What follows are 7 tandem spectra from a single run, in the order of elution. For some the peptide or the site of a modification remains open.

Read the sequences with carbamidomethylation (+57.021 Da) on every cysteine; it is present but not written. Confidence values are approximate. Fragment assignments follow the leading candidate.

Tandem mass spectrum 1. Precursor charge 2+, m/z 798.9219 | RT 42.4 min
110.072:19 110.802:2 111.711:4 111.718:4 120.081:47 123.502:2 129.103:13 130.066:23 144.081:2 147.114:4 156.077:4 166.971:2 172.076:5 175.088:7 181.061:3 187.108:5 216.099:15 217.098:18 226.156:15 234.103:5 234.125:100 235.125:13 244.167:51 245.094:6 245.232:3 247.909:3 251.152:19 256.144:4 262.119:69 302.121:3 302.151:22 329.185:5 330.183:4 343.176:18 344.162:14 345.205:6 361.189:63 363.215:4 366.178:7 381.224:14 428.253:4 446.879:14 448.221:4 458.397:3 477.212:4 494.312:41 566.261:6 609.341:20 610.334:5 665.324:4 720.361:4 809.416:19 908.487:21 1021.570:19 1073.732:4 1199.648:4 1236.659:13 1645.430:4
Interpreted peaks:
  110.072 imm(H)
  120.081 imm(F)
  129.103 y1-H2O
  147.114 y1
  187.108 int. VS
  216.099 int. SQ
  226.156 y2-H2O
  234.125 a2
  244.167 y2
  245.094 b2-NH3
  251.152 int. LH
  262.119 b2
  329.185 int. SQI
  343.176 b3-H2O
  344.162 b3-NH3
  361.189 b3
  363.215 y3-H2O
  366.178 int. N(+0.98)LH
  381.224 y3
  428.253 int. VSQI
  448.221 b4
  494.312 y4
  609.341 y5
  720.361 y6-H2O
  809.416 y7
  908.487 y8
  1021.570 y9
  1236.659 y11
Best candidate: NFVSQIVAEN(+0.98)LHPK
Conf.: 99%
Formula: C72H113N19O22; Mass error: -0.9 ppm; Protein: Torsin-1B (TOR1B, O14657); Organism: Homo sapiens; Stretches of unproven order: N1-F2, A8-E9

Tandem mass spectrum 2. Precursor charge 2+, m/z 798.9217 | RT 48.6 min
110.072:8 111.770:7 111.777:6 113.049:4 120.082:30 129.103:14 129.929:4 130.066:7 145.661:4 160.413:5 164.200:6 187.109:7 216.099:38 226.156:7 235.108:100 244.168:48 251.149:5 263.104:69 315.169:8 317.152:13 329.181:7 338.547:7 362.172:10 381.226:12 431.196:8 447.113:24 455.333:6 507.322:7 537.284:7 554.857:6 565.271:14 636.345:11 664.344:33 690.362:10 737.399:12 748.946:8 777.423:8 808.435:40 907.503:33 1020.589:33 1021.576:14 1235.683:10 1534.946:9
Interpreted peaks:
  110.072 imm(H)
  120.082 imm(F)
  129.103 y1-H2O
  187.109 int. VS
  216.099 int. SQ
  226.156 y2-H2O
  235.108 a2
  244.168 y2
  263.104 b2
  315.169 int. VSQ
  329.181 int. SQI
  362.172 b3
  381.226 y3
  431.196 b4-H2O
  737.399 y6
  808.435 y7
  907.503 y8
  1020.589 y9
  1235.683 y11
Best candidate: N(+0.98)FVSQIVAENLHPK
Conf.: 99%
Formula: C72H113N19O22; Mass error: -1.2 ppm; Protein: Torsin-1B (TOR1B, O14657); Organism: Homo sapiens; Stretches of unproven order: N1-F2, S4-Q5, E9-L11, P13-K14

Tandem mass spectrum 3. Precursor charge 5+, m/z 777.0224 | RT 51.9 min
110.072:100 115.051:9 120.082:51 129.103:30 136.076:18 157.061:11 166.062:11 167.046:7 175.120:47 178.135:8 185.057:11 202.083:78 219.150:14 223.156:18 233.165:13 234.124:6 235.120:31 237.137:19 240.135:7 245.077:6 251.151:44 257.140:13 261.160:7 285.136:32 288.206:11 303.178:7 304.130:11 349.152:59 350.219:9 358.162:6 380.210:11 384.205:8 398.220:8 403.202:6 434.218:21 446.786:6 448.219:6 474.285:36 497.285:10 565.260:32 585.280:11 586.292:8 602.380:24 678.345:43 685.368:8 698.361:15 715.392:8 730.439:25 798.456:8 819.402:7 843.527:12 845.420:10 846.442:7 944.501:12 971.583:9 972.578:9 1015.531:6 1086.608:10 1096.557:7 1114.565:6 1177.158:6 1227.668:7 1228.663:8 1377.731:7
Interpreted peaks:
  110.072 imm(H)
  120.082 imm(F)
  136.076 imm(Y)
  175.120 y1
  185.057 b2-NH3
  202.083 b2
  223.156 int. HL-CO
  233.165 int. LF-CO
  235.120 int. PH
  237.137 int. VH
  251.151 int. HL
  257.140 int. HF-CO
  261.160 int. LF
  285.136 int. HF
  288.206 y2
  349.152 b3
  350.219 int. VHL
  384.205 int. FVH
  398.220 int. HLF
  448.219 b4
  474.285 y3
  585.280 b5
  602.380 y4
  698.361 b6
  730.439 y5
  843.527 y6
  944.501 b8
  971.583 y7
  972.578 y7 isotope
  1086.608 y8
  1114.565 b10-H2O
  1227.668 b11-H2O
  1228.663 b11-H2O isotope
  1377.731 y10
Best candidate: SNFVHLFVSTLHFPHEQKIKLYQDQLQKWIR picked at isotope +1
Conf.: 90%
Formula: C183H275N49O45; Protein: Torsin-1B (TOR1B, O14657); Organism: Homo sapiens; Stretches of unproven order: S1-N2, F7-V8, S9-L21, Y22-Q23

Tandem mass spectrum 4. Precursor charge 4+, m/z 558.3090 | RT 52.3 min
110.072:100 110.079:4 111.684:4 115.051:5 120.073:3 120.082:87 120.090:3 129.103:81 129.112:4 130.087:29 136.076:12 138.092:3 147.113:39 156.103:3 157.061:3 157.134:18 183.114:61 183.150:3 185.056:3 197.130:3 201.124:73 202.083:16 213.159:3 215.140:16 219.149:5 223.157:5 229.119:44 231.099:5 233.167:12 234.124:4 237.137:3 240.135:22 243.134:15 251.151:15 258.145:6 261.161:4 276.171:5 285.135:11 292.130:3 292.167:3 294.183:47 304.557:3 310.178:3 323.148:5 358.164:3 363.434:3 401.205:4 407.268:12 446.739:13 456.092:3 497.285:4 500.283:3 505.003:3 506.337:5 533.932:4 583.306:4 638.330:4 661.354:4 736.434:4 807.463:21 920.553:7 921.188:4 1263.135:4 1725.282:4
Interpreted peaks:
  110.072 imm(H)
  120.082 imm(F)
  129.103 y1-H2O
  130.087 y1-NH3
  147.113 y1
  201.124 a2
  213.159 int. VI
  215.140 int. LE-CO
  223.157 int. HL-CO
  229.119 b2
  231.099 int. TE
  233.167 int. LF-CO
  240.135 int. EK-H2O
  243.134 int. LE
  251.151 int. HL
  258.145 int. EK
  261.161 int. LF
  276.171 y2-H2O
  294.183 y2
  323.148 int. GQH
  358.164 int. DLE
  401.205 int. ATEV
  407.268 y3
  506.337 y4
  736.434 y6
  807.463 y7
  920.553 y8
Best candidate: LDLEEKLFGQHLATEVIFK
Conf.: 90%
Formula: C104H164N24O30; Mass error: +1.1 ppm; Protein: Torsin-1B (TOR1B, O14657); Organism: Homo sapiens; Stretches of unproven order: L1-D2, L3-H11, T14-E15

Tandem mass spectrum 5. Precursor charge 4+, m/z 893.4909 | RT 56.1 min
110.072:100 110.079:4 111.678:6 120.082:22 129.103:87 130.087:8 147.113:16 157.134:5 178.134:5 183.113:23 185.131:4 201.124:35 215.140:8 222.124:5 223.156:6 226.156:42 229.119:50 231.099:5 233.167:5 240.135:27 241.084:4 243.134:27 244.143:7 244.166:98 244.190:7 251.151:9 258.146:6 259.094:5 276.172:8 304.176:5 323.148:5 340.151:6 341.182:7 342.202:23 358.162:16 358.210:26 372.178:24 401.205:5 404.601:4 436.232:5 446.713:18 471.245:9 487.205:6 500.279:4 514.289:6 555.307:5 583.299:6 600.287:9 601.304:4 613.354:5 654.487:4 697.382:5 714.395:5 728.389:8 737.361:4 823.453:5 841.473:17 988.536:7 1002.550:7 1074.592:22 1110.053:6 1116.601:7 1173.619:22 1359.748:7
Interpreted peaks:
  110.072 imm(H)
  120.082 imm(F)
  129.103 y1-H2O
  130.087 y1-NH3
  147.113 y1
  157.134 int. LA-CO
  185.131 int. LA
  201.124 a2
  215.140 int. LT
  223.156 int. HL-CO
  226.156 y2-H2O
  229.119 b2
  231.099 int. TE
  240.135 int. EK-H2O
  241.084 int. EE-H2O
  243.134 int. LE
  244.166 y2
  251.151 int. HL
  258.146 int. EK
  259.094 int. EE
  276.172 int. FK
  304.176 int. FR
  323.148 int. GQH
  340.151 int. DLE-H2O
  341.182 y3-NH3
  342.202 b3
  358.162 int. DLE
  358.210 y3
  372.178 int. LEE
  401.205 int. ATEV
  436.232 int. GQHL
  471.245 b4
  487.205 int. DLEE
  600.287 b5
  714.395 y6
  728.389 b6
  823.453 b7-H2O
  841.473 b7
  988.536 b8
  1074.592 y9
  1173.619 b10
  1359.748 y12
Best candidate: LDLEEKLFGQHLATEVIFKALTGFRNNKNPK
Conf.: 90%
Formula: C163H260N44O46; Mass error: -0.4 ppm; Protein: Torsin-1B (TOR1B, O14657); Organism: Homo sapiens; Stretches of unproven order: L1-D2, G9-Q10, H11-K19, A20-T22, G23-R25, N26-K28

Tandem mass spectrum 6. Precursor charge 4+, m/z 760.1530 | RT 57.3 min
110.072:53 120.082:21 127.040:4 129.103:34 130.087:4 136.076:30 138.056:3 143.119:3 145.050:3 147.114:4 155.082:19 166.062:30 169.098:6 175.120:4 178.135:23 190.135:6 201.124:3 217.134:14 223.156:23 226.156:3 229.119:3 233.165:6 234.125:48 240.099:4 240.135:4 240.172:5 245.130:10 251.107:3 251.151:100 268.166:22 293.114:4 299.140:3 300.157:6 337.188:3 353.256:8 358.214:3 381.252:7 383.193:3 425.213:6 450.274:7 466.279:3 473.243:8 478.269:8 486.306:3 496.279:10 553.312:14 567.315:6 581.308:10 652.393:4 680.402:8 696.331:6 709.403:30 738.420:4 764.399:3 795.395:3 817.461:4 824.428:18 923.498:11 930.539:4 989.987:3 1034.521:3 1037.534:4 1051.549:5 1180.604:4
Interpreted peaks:
  110.072 imm(H)
  120.082 imm(F)
  129.103 y1-H2O
  130.087 y1-NH3
  136.076 imm(Y)
  147.114 y1
  155.082 int. PG
  201.124 int. ID-CO
  217.134 int. PF-CO
  223.156 a2
  226.156 int. KP
  229.119 int. ID
  245.130 int. PF
  251.151 b2
  268.166 int. PGI
  293.114 int. YE
  300.157 int. IDA
  358.214 int. PFL
  381.252 int. PGII
  466.279 y3
  473.243 int. PFLD
  496.279 int. PGIID
  553.312 y4
  567.315 int. PGIIDA
  709.403 y6
  764.399 y19+++
  817.461 b8
  824.428 y7
  923.498 y8
  930.539 b9
  989.987 y16++
  1051.549 y9
  1180.604 y10
Best candidate: LHPGIIDAIKPFLDYYEQVDGVSYRK picked at isotope +1
Conf.: 90%
Formula: C142H214N34O40; Protein: Torsin-1B (TOR1B, O14657); Organism: Homo sapiens; Stretches of unproven order: L1-H2, P3-D7, P11-Y16, G21-V22, Y24-R25

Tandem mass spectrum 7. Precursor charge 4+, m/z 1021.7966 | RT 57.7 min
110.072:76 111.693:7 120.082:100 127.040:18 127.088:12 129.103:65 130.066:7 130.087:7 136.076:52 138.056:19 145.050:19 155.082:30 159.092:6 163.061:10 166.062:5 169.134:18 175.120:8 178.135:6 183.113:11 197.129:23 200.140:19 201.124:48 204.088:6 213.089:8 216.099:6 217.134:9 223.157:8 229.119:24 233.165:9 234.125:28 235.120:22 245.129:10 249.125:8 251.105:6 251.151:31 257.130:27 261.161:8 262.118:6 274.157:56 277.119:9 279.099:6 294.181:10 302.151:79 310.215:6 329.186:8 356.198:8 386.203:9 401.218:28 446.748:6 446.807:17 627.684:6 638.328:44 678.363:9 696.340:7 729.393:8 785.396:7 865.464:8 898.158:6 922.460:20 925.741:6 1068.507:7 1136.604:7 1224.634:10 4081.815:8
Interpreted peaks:
  110.072 imm(H)
  120.082 imm(F)
  129.103 y1-H2O
  130.087 y1-NH3
  386.203 y3-H2O
  638.328 y5
  785.396 y6
  922.460 y7
  1136.604 y9
  1224.634 y21-NH3++
Best candidate: (+42.01)-NFVSQIVAENLHPKGLKSNFVHLFVSTLHFPHEQK
Conf.: 50%
Could also be: NFVSQIVAENLHPK(+42.01)GLKSNFVHLFVSTLHFPHEQK 5%; NFVSQIVAENLHPKGLK(+42.01)SNFVHLFVSTLHFPHEQK 5%; something else 40%
Too few site-determining ions to place the modification firmly.

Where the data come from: Sample species: Homo sapiens. Protease for the digest: trypsin. MS/MS fragmentation: HCD.